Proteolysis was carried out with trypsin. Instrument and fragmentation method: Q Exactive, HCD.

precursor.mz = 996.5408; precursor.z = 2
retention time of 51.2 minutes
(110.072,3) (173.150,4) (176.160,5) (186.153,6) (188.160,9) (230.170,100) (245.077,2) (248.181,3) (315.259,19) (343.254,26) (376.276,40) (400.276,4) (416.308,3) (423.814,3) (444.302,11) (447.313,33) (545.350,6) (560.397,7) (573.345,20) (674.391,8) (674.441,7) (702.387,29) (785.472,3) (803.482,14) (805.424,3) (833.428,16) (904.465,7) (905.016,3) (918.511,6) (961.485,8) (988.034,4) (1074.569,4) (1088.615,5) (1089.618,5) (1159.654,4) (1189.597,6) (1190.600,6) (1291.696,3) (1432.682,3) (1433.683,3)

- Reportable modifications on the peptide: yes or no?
  Yes, this peptide has a TMT 6/10/11-plex tag on the N-terminus and a TMT 6/10/11-plex tag on K14.

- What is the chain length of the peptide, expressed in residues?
  Residues: 14.

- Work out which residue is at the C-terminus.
  K, that is, lysine.

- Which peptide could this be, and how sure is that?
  {"(+229.16)-LTEEMAGLDENIAK(+229.16)": "99%"}

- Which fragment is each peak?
  230.170 (intact tag), 245.077 (internal DE), 315.259 (a1), 343.254 (b1), 376.276 (y1), 416.308 (a2), 444.302 (b2), 447.313 (y2), 545.350 (a3), 560.397 (y3), 573.345 (b3), 674.391 (a4), 674.441 (y4), 702.387 (b4), 785.472 (y5-H2O), 803.482 (y5), 833.428 (b5), 904.465 (b6), 918.511 (y6), 961.485 (b7), 988.034 (precursor-NH3^2), 1074.569 (b8), 1088.615 (y8), 1089.618 (y8 isotope), 1159.654 (y9), 1189.597 (b9), 1190.600 (b9 isotope), 1432.682 (b11), 1433.683 (b11 isotope)

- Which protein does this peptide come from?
  Myosin-4 (Myh4, Q5SX39), residues 982 to 995 (other genes whose proteins hold it: 1).

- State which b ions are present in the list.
  b1, b2, b3, b4, b5, b6, b7, b8, b9 and b11.

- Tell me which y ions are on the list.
  y1, y2, y3, y4, y5, y6, y8 and y9.